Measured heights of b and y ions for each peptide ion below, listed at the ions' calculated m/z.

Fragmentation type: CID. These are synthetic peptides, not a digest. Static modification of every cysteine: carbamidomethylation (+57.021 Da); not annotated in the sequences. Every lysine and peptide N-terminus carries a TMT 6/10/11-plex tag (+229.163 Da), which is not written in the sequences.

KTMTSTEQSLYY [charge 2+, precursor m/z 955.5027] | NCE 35
345.145 20 y2
554.825 20 b6^2
587.428 40 b1
619.347 90 b7^2
673.319 10 y5
683.376 250 b8^2
688.476 10 b2
726.892 669 b9^2
783.434 609 b10^2
819.516 20 b3
864.966 999 b11^2
920.564 40 b4
1007.596 20 b5
1108.644 30 b6
1237.686 80 b7
1365.745 40 b8
1452.777 20 b9
1565.861 20 b10

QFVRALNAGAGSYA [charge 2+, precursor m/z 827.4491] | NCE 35
340.150 10 y3
358.229 60 b1
468.209 10 y5
505.297 30 b2
525.230 20 y6
529.819 70 b7^2
565.338 40 b8^2
575.304 30 y12^2
593.848 100 b9^2
596.267 20 y7
604.366 60 b3
629.367 140 b10^2
648.838 50 y13^2
657.878 150 b11^2
701.394 410 b12^2
710.310 150 y8
760.467 180 b4
782.925 999 b13^2
894.432 30 y10
944.588 60 b6
1050.533 40 y11
1058.631 60 b7
1129.668 40 b8
1149.601 40 y12
1186.689 20 b9
1257.727 30 b10
1296.670 70 y13
1314.748 20 b11
1401.780 20 b12

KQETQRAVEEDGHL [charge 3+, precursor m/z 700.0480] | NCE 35
269.161 36 y2
326.182 71 y3
422.768 36 b3^2
441.209 36 y4
473.292 18 b4^2
537.321 18 b5^2
570.252 36 y5
587.428 54 b1
615.372 36 b6^2
627.807 71 y11^2
650.891 196 b7^2
692.329 18 y12^2
756.358 36 y13^2
764.946 214 b9^2
829.467 232 b10^2
844.529 54 b3
869.400 18 y8
886.981 999 b11^2
915.492 928 b12^2